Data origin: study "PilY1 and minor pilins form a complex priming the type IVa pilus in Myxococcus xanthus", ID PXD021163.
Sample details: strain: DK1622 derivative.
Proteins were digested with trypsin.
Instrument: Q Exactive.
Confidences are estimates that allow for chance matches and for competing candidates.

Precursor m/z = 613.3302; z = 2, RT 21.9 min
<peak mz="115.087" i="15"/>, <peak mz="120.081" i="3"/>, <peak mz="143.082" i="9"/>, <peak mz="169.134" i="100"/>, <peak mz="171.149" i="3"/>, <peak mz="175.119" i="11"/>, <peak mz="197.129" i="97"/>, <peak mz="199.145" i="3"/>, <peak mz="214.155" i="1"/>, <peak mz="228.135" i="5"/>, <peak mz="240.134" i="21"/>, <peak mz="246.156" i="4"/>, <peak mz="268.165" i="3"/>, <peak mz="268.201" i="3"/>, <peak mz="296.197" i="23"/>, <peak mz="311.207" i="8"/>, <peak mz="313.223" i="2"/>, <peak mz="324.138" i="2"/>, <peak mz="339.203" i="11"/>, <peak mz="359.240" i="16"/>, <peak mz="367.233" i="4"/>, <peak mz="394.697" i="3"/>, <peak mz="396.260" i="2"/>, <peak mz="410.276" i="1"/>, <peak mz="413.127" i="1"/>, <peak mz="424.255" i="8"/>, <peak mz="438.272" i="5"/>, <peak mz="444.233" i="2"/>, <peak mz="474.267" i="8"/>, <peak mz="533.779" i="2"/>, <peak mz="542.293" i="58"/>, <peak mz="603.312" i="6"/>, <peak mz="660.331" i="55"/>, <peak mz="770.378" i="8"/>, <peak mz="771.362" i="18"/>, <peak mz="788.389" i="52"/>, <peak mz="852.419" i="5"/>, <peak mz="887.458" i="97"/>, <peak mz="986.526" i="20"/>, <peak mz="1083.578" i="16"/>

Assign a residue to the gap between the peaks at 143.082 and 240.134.
Measured gap 97.052 versus residue mass 97.053: a match to proline (P).

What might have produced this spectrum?
AAPVVQGEDLAR (prob. 99%)

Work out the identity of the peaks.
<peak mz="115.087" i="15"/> a2, <peak mz="120.081" i="3"/> none, <peak mz="143.082" i="9"/> b2, <peak mz="169.134" i="100"/> int(PV-CO), <peak mz="171.149" i="3"/> int(VV-CO), <peak mz="175.119" i="11"/> y1, <peak mz="197.129" i="97"/> int(PV), <peak mz="199.145" i="3"/> int(VV), <peak mz="214.155" i="1"/> none, <peak mz="228.135" i="5"/> int(VQ), <peak mz="240.134" i="21"/> b3, <peak mz="246.156" i="4"/> y2, <peak mz="268.165" i="3"/> int(APV), <peak mz="268.201" i="3"/> none, <peak mz="296.197" i="23"/> int(PVV), <peak mz="311.207" i="8"/> a4, <peak mz="313.223" i="2"/> none, <peak mz="324.138" i="2"/> none, <peak mz="339.203" i="11"/> b4, <peak mz="359.240" i="16"/> y3, <peak mz="367.233" i="4"/> int(APVV), <peak mz="394.697" i="3"/> y7(2+), <peak mz="396.260" i="2"/> none, <peak mz="410.276" i="1"/> a5, <peak mz="413.127" i="1"/> none, <peak mz="424.255" i="8"/> int(PVVQ), <peak mz="438.272" i="5"/> b5, <peak mz="444.233" i="2"/> y8(2+), <peak mz="474.267" i="8"/> y4, <peak mz="533.779" i="2"/> y10-NH3(2+), <peak mz="542.293" i="58"/> y10(2+), <peak mz="603.312" i="6"/> y5, <peak mz="660.331" i="55"/> y6, <peak mz="770.378" i="8"/> y7-H2O, <peak mz="771.362" i="18"/> y7-NH3, <peak mz="788.389" i="52"/> y7, <peak mz="852.419" i="5"/> none, <peak mz="887.458" i="97"/> y8, <peak mz="986.526" i="20"/> y9, <peak mz="1083.578" i="16"/> y10

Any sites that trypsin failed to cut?
None present.